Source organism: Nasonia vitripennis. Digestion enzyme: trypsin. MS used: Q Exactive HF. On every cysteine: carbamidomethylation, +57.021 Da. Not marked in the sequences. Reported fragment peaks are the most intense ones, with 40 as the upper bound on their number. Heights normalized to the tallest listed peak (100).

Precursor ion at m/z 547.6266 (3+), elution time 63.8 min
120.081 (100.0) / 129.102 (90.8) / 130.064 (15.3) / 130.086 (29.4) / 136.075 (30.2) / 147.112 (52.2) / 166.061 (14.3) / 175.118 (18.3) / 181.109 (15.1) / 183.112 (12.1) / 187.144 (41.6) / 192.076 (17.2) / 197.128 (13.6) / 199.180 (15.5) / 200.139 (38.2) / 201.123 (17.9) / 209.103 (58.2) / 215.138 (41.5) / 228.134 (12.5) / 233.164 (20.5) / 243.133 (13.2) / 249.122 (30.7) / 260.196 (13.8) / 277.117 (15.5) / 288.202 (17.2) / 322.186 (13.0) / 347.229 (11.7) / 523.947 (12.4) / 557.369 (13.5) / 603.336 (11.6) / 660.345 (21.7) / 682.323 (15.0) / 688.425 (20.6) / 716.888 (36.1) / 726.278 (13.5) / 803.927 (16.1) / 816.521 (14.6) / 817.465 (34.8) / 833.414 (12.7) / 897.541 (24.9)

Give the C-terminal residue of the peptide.
K = lysine.

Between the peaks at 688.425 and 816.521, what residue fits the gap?
The residue matching the gap of 128.096 is lysine (K), residue mass 128.095.

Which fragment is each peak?
| m/z | ion |
|---|---|
| 147.112 | y1 +K |
| 260.196 | y2 +L |
| 347.229 | y3 +S |
| 688.425 | y6 +DLL |
| 816.521 | y7 +K |
| 660.345 | y11^2 |
| 716.888 | y12^2 +I |
| 523.947 | y13^3 +H |
| 209.103 | b2 +AH |
| 322.186 | b3 +I |
| 726.278 | b6 +DCE |
| 129.102 | y1-18 |
| 130.086 | y1-17 |
| 181.109 | a2 |

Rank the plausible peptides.
* AHIDCEVKDLLSLK, 0.99